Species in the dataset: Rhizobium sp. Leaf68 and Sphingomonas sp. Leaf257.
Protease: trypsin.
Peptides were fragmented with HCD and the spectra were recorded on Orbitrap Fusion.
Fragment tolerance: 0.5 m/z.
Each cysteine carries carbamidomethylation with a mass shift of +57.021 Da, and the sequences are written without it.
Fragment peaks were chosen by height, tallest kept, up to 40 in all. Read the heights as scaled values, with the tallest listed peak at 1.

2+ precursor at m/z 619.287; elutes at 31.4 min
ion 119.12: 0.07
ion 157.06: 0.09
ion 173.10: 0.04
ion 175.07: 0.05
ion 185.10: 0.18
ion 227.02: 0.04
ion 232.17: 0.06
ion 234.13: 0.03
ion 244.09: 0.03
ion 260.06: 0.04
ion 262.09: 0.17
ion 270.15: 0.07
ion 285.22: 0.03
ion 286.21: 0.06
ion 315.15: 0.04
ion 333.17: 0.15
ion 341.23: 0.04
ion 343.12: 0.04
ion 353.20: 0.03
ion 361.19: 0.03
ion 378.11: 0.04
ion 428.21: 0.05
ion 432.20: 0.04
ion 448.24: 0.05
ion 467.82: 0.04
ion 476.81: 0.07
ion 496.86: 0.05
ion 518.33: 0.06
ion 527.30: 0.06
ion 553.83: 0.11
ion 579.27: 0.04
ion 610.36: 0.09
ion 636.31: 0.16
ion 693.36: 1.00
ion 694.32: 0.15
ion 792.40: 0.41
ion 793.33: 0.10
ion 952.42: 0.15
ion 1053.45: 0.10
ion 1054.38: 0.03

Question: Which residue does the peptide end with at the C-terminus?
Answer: Arginine, i.e. R.

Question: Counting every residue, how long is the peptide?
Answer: 12 amino acid residues.

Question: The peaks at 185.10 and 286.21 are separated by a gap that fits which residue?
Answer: The distance between the peaks is 101.11, which fits the residue mass of threonine (T), 101.05.

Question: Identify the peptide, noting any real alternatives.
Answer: IATCVGGMDASR
Confidence: firm

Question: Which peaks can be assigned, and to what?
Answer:
y1 +R	175.07
y2 +S	262.09
y3 +A	333.17
y4 +D	448.24
y5 +M	579.27
y6 +G	636.31
y7 +G	693.36
y8 +V	792.40
y9 +C	952.42
y9^2+	476.81
y10 +T	1053.45
b2 +IA	185.10
b3 +T	286.21
y2-18	244.09
y3-18	315.15
y9-18^2+	467.82
y11-18^2+	553.83
b4-18	428.21
b5-18	527.30
a2 or y1-18	157.06
p-18^2+	610.36
y7 M+1	694.32
y8 M+1	793.33
y10 M+1	1054.38

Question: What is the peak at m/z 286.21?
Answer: The peak at m/z 286.21 is the ion b3, which here means the first 3 residues (IAT), charge 1+.

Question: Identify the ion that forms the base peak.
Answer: For m/z 693.36, the assignment is y7: the last 7 residues (GGMDASR), charge 1+.